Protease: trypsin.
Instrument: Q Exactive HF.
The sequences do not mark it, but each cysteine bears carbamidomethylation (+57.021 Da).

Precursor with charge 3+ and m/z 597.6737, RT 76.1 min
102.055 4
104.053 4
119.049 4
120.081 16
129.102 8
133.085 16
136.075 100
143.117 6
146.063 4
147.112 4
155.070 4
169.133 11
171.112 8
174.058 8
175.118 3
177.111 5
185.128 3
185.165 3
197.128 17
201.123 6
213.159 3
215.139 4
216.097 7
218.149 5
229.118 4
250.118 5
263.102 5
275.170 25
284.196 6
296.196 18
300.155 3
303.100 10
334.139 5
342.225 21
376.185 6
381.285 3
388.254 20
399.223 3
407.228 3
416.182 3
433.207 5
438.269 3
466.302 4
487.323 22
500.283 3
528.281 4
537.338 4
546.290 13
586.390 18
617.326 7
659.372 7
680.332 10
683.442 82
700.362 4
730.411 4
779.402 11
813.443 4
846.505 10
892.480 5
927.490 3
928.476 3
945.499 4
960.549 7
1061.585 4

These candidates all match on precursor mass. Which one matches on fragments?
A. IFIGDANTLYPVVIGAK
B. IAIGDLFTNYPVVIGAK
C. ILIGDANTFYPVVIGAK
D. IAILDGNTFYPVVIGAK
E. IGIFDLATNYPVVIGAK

Which one? E, IGIFDLATNYPVVIGAK. A count of matched b and y ions gives 12 for A, 14 for B, 10 for C, 11 for D and 16 for E.

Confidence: 0.99
Fragment annotation: imm. F = 120.081; y1-H2O = 129.102; imm. Y = 136.075; a2 = 143.117; y1 = 147.112; PV-CO internal = 169.133; b2 = 171.112; LA internal = 185.128; VI-CO internal = 185.165; PV internal = 197.128; y2-NH3 = 201.123; VI internal = 213.159; TN internal = 216.097; y2 = 218.149; DL internal = 229.118; FD internal = 263.102; y3 = 275.170; b3 = 284.196; PVV internal = 296.196; DLA internal = 300.155; y7++ = 342.225; IFD internal = 376.185; y4 = 388.254; GIFD internal = 433.207; PVVIG internal = 466.302; y5 = 487.323; b5-H2O = 528.281; PVVIGA internal = 537.338; b5 = 546.290; y6 = 586.390; b6 = 659.372; y7 = 683.442; b7 = 730.411; b8-H2O = 813.443; y8 = 846.505; b9-H2O = 927.490; b9-NH3 = 928.476; b9 = 945.499; y9 = 960.549